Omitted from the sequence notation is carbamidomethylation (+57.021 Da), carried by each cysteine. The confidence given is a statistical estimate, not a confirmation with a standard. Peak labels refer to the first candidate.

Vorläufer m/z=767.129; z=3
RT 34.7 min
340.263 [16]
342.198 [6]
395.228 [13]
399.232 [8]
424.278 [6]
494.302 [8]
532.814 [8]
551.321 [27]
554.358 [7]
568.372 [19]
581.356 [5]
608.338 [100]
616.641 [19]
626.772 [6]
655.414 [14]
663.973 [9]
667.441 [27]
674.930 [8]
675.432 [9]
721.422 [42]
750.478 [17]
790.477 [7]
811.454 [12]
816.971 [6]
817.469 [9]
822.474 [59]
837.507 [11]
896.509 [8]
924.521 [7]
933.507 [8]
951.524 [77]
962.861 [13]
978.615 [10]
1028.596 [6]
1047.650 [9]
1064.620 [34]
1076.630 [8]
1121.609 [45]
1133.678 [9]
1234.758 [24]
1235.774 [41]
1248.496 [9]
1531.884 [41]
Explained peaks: y3 +FTK at 395.228, y4 +V at 494.302, y5 +G at 551.321, y6 +G at 608.338, y7 +L at 721.422, y8 +T at 822.474, y9 +E at 951.524, y11 +GI at 1121.609, y15 at 1531.884, y16++ +T at 816.971, b3 +ILL at 340.263, b5 +LD at 568.372, b6 +V at 667.441, b9 +TPL at 978.615, b12 +SLG at 1235.774, y9-H2O at 933.507, y20-NH3++ at 1028.596, b7-H2O at 750.478, b10-H2O at 1047.650, y16++ 13C at 817.469
Leading candidate: ILLLDVTPLSLGIETLGGVFTK
P(correct): 0.99
Modifications: none
Share of listed intensity explained: 70%
Bonds covered: 14 of 21
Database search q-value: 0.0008
Observed mass: 2298.365 Da
Stretches of unproven order: L4-D5, P8-L9, S10-L11, F20-K22

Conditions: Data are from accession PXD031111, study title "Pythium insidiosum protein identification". organism=Pythium sp. PV So7. Recorded for this sample: strain: Pi-S; material: cell-free culture filtrate; medium: Sabouraud dextrose broth; time: 7 days; treatment: 25 °C (ambient temperature). The digestion used trypsin. Data were collected on Bruker Daltonics micrOTOF series.